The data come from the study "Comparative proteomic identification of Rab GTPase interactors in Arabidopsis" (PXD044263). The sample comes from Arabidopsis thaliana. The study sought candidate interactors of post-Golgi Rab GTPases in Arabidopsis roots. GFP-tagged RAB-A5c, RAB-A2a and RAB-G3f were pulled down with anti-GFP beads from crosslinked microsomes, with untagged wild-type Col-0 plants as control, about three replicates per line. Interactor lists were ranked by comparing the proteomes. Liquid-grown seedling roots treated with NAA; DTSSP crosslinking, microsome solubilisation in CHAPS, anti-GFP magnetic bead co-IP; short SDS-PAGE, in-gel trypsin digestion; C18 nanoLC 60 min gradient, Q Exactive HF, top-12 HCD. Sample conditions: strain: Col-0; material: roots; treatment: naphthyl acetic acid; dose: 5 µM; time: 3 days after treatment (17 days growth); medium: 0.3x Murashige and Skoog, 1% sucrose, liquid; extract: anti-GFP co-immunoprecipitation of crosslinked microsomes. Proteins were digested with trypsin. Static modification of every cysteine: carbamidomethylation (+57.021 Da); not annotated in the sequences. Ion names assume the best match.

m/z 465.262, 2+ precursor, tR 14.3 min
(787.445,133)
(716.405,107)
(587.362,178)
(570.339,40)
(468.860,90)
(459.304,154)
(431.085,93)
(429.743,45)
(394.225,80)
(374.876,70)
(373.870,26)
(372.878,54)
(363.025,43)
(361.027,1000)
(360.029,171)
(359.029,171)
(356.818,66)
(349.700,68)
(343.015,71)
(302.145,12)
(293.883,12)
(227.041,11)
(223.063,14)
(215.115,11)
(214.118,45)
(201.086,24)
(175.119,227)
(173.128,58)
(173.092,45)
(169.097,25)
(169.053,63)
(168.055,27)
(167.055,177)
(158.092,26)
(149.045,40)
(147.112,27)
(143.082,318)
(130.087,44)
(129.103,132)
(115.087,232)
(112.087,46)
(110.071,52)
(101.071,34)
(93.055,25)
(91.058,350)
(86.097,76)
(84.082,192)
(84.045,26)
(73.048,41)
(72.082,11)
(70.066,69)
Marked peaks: {"immonium V": 72.082, "immonium E-H2O": 84.045, "immonium K-NH3": 84.082, "immonium Q": 101.071, "immonium R-NH3": 112.087, "a2": 115.087, "b2": 143.082, "y1-NH3": 158.092, "y1": 175.119, "b3": 214.118, "y6-H2O(2+)": 349.700, "y7(2+)": 394.225, "y8(2+)": 429.743, "y4": 459.304, "y5-NH3": 570.339, "y5": 587.362, "y6": 716.405, "y7": 787.445}
Best match: AAAEQGVKR - very high
Molecular formula: C38H68N14O13
Calculated monoisotopic mass: 928.5090 Da
Matched intensity: 38%
Bonds covered: 6 of 8
Measured neutral mass: 928.509 Da